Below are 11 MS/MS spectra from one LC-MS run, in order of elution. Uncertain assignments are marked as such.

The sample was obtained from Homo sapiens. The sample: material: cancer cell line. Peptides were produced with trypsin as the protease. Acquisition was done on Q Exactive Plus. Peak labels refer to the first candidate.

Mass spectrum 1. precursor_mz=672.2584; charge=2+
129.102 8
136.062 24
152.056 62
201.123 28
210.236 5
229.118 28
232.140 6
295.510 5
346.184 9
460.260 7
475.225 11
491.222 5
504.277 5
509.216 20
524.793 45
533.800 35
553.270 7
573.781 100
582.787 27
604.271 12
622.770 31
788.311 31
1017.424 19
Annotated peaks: 232.140 [y2] | 346.184 [y3] | 475.225 [y4] | 604.271 [y5] | 229.118 [b2] | 788.311 [y7-H3PO4] | 1017.424 [y9-H3PO4] | 509.216 [y9-H3PO4^2] | 201.123 [a2]
Proposed sequence: VETQS[Phospho]DEENGR
Certainty: very likely, 95%

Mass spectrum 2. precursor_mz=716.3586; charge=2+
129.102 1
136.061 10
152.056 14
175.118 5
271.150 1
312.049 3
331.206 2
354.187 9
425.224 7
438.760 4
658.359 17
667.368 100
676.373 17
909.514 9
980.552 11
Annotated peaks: 175.118 [y1] | 909.514 [y9] | 980.552 [y10] | 271.150 [b2] | 354.187 [b3-H3PO4] | 425.224 [b4-H3PO4] | 667.368 [precursor-H3PO4^2]
Proposed sequence: RNT[Phospho]APSPGPSVIR
Certainty: very likely, 90%

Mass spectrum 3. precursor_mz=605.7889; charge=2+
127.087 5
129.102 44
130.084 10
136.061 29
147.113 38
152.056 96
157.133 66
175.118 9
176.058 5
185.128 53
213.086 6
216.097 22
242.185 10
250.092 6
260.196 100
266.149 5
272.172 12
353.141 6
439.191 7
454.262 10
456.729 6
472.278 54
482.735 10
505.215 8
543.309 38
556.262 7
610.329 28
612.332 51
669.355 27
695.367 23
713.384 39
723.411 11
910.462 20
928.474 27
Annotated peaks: 147.113 [y1] | 260.196 [y2] | 472.278 [y4] | 543.309 [y5] | 185.128 [b2] | 129.102 [y1-H2O] | 130.084 [y1-NH3] | 242.185 [y2-H2O] | 454.262 [y4-H2O] | 612.332 [y6-H3PO4] | 713.384 [y7-H3PO4] | 928.474 [y9-H3PO4] | 505.215 [y9-NH3^2] | 157.133 [a2] | 213.086 [int. PD] | 216.097 [int. TN]
Proposed sequence: LATNTS[Phospho]APDLK
Certainty: very likely, 95%
Other possibilities: LATNT[Phospho]SAPDLK, long shot, 5%
Same sequence; the site is what is uncertain.

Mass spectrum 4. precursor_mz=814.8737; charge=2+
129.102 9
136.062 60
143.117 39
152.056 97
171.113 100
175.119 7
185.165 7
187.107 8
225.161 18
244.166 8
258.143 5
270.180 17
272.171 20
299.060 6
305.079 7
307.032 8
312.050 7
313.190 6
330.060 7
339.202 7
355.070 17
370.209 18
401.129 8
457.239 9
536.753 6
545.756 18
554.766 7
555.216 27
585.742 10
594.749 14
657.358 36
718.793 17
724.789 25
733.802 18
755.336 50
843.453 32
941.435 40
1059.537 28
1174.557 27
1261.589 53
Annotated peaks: 244.166 [y2] | 555.216 [y5] | 755.336 [y7] | 941.435 [y9] | 171.113 [b2] | 270.180 [b3] | 129.102 [y1-H2O] | 313.190 [y3-H3PO4] | 370.209 [y4-H3PO4] | 457.239 [y5-H3PO4] | 657.358 [y7-H3PO4] | 843.453 [y9-H3PO4] | 1059.537 [y11-H3PO4] | 1174.557 [y12-H3PO4] | 1261.589 [y13-H3PO4] | 339.202 [b4-H2O] | 143.117 [a2] | 187.107 [int. VS] | 258.143 [int. AVS]
Proposed sequence: VAVSDSESVSLSGS[Phospho]PK
Certainty: very likely, 95%

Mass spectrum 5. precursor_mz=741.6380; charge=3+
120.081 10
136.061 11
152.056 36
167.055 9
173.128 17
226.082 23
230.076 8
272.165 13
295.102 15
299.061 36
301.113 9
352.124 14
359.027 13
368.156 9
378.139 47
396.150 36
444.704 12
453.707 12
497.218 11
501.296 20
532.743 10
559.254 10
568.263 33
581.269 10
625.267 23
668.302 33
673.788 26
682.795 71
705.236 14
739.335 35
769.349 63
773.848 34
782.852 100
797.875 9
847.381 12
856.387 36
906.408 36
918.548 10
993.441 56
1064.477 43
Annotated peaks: 581.269 [y5] | 668.302 [y6] | 769.349 [y7] | 906.408 [y8] | 453.707 [y8^2] | 993.441 [y9] | 497.218 [y9^2] | 1064.477 [y10] | 532.743 [y10^2] | 568.263 [y11^2] | 682.795 [y13^2] | 739.335 [y14^2] | 782.852 [y15^2] | 856.387 [y16^2] | 444.704 [y8-H2O^2] | 559.254 [y11-H2O^2] | 673.788 [y13-H2O^2] | 773.848 [y15-H2O^2] | 847.381 [y16-H2O^2] | 226.082 [b2-H2O] | 230.076 [int. ND] | 301.113 [int. NDA] | 120.081 [Imm-F]
Proposed sequence: ENS[Phospho]TFSINDAASHTSTMSSR
Certainty: likely, 75%
Other possibilities: ENST[Phospho]FSINDAASHTSTMSSR, long shot, 15%; ENSTFS[Phospho]INDAASHTSTMSSR, long shot, 5%
Same sequence; the site is what is uncertain.

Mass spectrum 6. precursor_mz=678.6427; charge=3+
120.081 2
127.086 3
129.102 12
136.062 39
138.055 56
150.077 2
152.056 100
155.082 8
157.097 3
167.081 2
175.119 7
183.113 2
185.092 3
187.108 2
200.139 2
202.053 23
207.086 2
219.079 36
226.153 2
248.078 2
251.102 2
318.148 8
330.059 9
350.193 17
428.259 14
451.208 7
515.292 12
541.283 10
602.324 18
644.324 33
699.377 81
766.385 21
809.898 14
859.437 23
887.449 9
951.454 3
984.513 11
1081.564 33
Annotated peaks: 175.119 [y1] | 428.259 [y4] | 515.292 [y5] | 602.324 [y6] | 699.377 [y7] | 350.193 [y7^2] | 887.449 [y9] | 984.513 [y10] | 1081.564 [y11] | 541.283 [y11^2] | 219.079 [b2] | 318.148 [b3] | 644.324 [y13-H3PO4^2] | 766.385 [y15-H3PO4^2] | 809.898 [y16-H3PO4^2] | 859.437 [y17-H3PO4^2] | 155.082 [b2-CH4SO] | 129.102 [int. GV-CO] | 157.097 [int. GV] | 167.081 [int. SP-H2O] | 185.092 [int. SP] | 187.108 [int. VS] | 120.081 [Imm-F]
Proposed sequence: AM[Oxidation]VSPFHS[Phospho]PPSTPSSPGVR
Certainty: near certain, 99%

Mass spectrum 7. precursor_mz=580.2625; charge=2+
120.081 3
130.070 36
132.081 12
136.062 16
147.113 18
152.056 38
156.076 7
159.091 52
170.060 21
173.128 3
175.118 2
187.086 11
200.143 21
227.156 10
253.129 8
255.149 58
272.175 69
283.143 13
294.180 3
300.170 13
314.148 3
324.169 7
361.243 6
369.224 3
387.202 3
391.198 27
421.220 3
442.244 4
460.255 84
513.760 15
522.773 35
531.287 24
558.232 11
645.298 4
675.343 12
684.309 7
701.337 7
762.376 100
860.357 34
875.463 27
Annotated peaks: 147.113 [y1] | 294.180 [y2] | 558.232 [y4] | 860.357 [y7] | 300.170 [b2] | 387.202 [b3] | 460.255 [y4-H3PO4] | 675.343 [y6-H3PO4] | 762.376 [y7-H3PO4] | 875.463 [y8-H3PO4] | 272.175 [a2] | 120.081 [Imm-F] | 159.091 [Imm-W]
Proposed sequence: WLSSQPS[Phospho]FK
Certainty: near certain, 99%

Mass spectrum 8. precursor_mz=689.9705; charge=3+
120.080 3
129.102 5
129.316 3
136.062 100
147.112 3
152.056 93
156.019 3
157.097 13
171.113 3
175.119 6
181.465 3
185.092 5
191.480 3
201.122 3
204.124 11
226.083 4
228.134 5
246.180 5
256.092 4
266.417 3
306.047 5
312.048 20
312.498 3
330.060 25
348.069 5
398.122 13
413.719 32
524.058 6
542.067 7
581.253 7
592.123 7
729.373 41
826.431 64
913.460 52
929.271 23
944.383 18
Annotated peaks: 147.112 [y1] | 246.180 [y2] | 729.373 [y6] | 826.431 [y7] | 413.719 [y7^2] | 913.460 [y8] | 929.271 [b8] | 129.102 [y1-H2O] | 944.383 [b9-H3PO4] | 581.253 [int. PPQEE]
Proposed sequence: T[Phospho]ESGEETDLISPPQEEVK
Certainty: toss-up, 45%
Other possibilities: TES[Phospho]GEETDLISPPQEEVK, long shot, 30%; TESGEET[Phospho]DLISPPQEEVK, long shot, 10%
Same sequence; the site is what is uncertain.

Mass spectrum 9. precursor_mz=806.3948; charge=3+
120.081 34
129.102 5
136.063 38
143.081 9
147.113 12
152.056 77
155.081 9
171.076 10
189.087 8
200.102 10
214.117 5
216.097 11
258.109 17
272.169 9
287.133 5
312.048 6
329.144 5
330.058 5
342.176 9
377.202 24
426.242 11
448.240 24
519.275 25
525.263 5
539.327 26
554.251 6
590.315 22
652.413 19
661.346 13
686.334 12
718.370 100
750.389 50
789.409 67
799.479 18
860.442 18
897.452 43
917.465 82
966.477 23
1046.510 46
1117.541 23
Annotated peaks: 147.113 [y1] | 377.202 [y3] | 448.240 [y4] | 519.275 [y5] | 590.315 [y6] | 661.346 [y7] | 718.370 [y8] | 789.409 [y9] | 860.442 [y10] | 917.465 [y11] | 1046.510 [y12] | 1117.541 [y13] | 750.389 [b6] | 897.452 [b7] | 686.334 [b12^2] | 129.102 [y1-H2O] | 426.242 [b4-H3PO4] | 539.327 [b5-H3PO4] | 652.413 [b6-H3PO4] | 799.479 [b7-H3PO4] | 966.477 [b8-H2O] | 143.081 [int. AA] | 171.076 [int. ST-H2O] | 189.087 [int. ST] | 200.102 [int. QA] | 214.117 [int. AAA] | 216.097 [int. SQ] | 258.109 [int. AEG] | 287.133 [int. SQA] | 329.144 [int. QAE] | 120.081 [Imm-F]
Proposed sequence: LRSS[Phospho]LIFSTSQAEGAAGAAAATEK
Certainty: toss-up, 55%
Other possibilities: LRS[Phospho]SLIFSTSQAEGAAGAAAATEK, toss-up, 40%
Same sequence; the site is what is uncertain.

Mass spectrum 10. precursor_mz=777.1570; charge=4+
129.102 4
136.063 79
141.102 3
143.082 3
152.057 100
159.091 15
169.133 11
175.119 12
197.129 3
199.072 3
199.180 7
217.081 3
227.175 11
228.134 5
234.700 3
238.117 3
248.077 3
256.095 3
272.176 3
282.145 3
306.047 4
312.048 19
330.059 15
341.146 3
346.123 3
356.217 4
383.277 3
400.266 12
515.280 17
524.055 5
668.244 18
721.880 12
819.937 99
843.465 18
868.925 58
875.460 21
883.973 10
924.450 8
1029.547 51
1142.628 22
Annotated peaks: 175.119 [y1] | 400.266 [y3] | 868.925 [y16^2] | 227.175 [b2] | 383.277 [b3] | 843.465 [b7] | 1029.547 [b8] | 515.280 [b8^2] | 1142.628 [b9] | 721.880 [y14-H3PO4^2] | 819.937 [y16-H3PO4^2] | 883.973 [y17-H3PO4^2] | 924.450 [y17-NH3^2] | 199.180 [a2] | 169.133 [int. PV-CO] | 197.129 [int. PV] | 228.134 [int. VQ] | 159.091 [Imm-W]
Proposed sequence: LIRPEYAWIVQPVSGAVYDRPGAS[Phospho]PKR
Certainty: likely, 70%
Other possibilities: LIRPEYAWIVQPVS[Phospho]GAVYDRPGASPKR, long shot, 20%
Same sequence; the site is what is uncertain.

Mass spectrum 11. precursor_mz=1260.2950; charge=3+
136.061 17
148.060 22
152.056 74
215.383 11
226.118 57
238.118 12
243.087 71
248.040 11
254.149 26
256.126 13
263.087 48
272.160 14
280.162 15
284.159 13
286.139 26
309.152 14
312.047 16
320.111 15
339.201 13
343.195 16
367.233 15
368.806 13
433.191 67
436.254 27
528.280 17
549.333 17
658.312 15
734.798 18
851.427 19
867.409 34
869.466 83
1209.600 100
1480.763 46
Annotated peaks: 148.060 [y1] | 263.087 [y2] | 320.111 [y3] | 433.191 [y4] | 1480.763 [y14] | 272.160 [b3] | 343.195 [b4] | 869.466 [b8] | 254.149 [b3-H2O] | 1209.600 [b12-H3PO4] | 226.118 [int. PQ] | 286.139 [int. LGD] | 339.201 [int. LPQ] | 436.254 [int. LPQP]
Proposed sequence: LSAAPC[Carbamidomethyl]IRPSSS[Phospho]PPTVAPASASLPQPILSNQGILGDE
Certainty: toss-up, 55%
Other possibilities: LSAAPC[Carbamidomethyl]IRPSS[Phospho]SPPTVAPASASLPQPILSNQGILGDE, long shot, 15%; LSAAPC[Carbamidomethyl]IRPS[Phospho]SSPPTVAPASASLPQPILSNQGILGDE, long shot, 10%; none of these, long shot, 20%
Same sequence; the site is what is uncertain.